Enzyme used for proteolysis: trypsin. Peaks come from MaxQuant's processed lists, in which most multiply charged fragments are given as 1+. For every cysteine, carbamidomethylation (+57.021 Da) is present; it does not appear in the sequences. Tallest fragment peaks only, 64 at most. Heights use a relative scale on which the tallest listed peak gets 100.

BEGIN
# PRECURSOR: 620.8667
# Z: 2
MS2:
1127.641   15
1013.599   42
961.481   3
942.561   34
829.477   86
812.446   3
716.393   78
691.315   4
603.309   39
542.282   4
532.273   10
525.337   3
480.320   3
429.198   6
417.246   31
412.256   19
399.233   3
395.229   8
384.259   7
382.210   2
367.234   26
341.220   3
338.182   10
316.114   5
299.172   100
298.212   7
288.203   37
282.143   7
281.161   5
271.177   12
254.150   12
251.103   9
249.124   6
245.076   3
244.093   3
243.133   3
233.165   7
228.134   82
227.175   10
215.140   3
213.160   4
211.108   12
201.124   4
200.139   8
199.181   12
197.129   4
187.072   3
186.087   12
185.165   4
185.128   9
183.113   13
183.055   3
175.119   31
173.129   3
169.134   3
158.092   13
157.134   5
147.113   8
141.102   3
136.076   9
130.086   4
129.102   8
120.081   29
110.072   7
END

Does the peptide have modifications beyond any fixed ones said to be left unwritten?
Nope.

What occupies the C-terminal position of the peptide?
R = arginine.

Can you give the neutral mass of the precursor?
Neutral mass = 2 × (m/z − 1.00728) = 1239.719 Da.

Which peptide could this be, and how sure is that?
INALLIADEIR (very strong, 99%)

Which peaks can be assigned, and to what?
| m/z | ion |
|---|---|
| 175.119 | y1 |
| 288.203 | y2 |
| 417.246 | y3 |
| 532.273 | y4 |
| 603.309 | y5 |
| 716.393 | y6 |
| 829.477 | y7 |
| 942.561 | y8 |
| 1013.599 | y9 |
| 1127.641 | y10 |
| 228.134 | b2 |
| 299.172 | b3 |
| 412.256 | b4 |
| 525.337 | b5 |
| 158.092 | y1-NH3 |
| 399.233 | y3-H2O |
| 812.446 | y7-NH3 |
| 211.108 | b2-NH3 |
| 281.161 | b3-H2O |
| 282.143 | b3-NH3 |
| 395.229 | b4-NH3 |
| 200.139 | a2 |
| 271.177 | a3 |
| 384.259 | a4 |
| 157.134 | AL-CO internal |
| 185.128 | AL internal |
| 186.087 | NA internal |
| 187.072 | AD internal |
| 199.181 | LL-CO internal |
| 215.140 | EI-CO internal |
| 227.175 | LL internal |
| 243.133 | EI internal |
| 245.076 | DE internal |
| 298.212 | ALL internal |
| 316.114 | ADE internal |
| 429.198 | IADE internal |